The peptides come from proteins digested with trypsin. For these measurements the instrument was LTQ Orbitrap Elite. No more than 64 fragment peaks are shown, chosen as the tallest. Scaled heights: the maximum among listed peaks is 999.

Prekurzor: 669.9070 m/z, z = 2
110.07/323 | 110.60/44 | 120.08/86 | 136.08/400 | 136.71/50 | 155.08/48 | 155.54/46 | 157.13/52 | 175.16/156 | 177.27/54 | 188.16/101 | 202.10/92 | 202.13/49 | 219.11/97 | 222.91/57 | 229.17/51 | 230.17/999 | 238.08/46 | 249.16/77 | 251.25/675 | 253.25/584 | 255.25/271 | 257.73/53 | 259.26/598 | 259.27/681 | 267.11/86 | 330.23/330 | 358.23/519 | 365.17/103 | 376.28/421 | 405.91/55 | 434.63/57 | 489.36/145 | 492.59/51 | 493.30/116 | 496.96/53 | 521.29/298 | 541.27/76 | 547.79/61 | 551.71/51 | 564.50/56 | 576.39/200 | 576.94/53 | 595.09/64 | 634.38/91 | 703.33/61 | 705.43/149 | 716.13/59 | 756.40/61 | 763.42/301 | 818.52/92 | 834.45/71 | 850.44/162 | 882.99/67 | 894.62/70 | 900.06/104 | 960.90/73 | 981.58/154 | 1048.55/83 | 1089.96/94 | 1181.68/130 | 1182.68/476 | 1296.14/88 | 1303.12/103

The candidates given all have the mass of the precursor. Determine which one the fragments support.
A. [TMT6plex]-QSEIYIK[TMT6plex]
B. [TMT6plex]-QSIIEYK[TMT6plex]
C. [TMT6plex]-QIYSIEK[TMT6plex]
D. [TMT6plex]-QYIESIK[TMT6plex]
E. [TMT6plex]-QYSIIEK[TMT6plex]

Answer D: [TMT6plex]-QYIESIK[TMT6plex].

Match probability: 0.99
Explained peaks:
230.17 whole tag
358.23 b1
376.28 y1
136.08 Imm-Y
330.23 a1
763.42 b4
521.29 b2
576.39 y3
850.44 b5
981.58 y6
705.43 y4
489.36 y2
493.30 a2
818.52 y5
634.38 b3